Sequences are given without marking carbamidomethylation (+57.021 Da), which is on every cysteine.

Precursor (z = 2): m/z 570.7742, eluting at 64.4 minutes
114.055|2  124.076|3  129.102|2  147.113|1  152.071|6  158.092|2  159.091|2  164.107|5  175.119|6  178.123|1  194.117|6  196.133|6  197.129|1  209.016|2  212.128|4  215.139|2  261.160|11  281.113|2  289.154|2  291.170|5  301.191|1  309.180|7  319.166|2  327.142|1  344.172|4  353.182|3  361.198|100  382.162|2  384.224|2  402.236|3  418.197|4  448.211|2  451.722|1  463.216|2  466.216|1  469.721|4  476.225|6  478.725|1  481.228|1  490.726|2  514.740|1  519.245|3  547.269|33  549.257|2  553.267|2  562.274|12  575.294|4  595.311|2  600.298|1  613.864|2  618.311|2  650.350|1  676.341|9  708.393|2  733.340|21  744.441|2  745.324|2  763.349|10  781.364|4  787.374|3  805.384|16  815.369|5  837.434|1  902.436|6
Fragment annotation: 147.11 -> y1, 595.31 -> y5, 708.39 -> y6, 837.43 -> y7, 129.10 -> y1-H2O, 289.15 -> y5-H2O++
Putative IDs:
1. DSTELADYVK (probable)
Chemical formula: C49H77N11O20
Calculated mass: 1139.5346 Da
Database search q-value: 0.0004
Residues the ladder does not order: D1-T3, A6-V9

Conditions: The sample: organism: Liquorilactobacillus hordei; strain: TMW 1.1822; material: whole culture cells; treatment: none (single culture); time: 10 hour; medium: water kefir medium. Proteolytic enzyme: trypsin. Fragmentation was carried out by HCD, with Q Exactive HF as the instrument.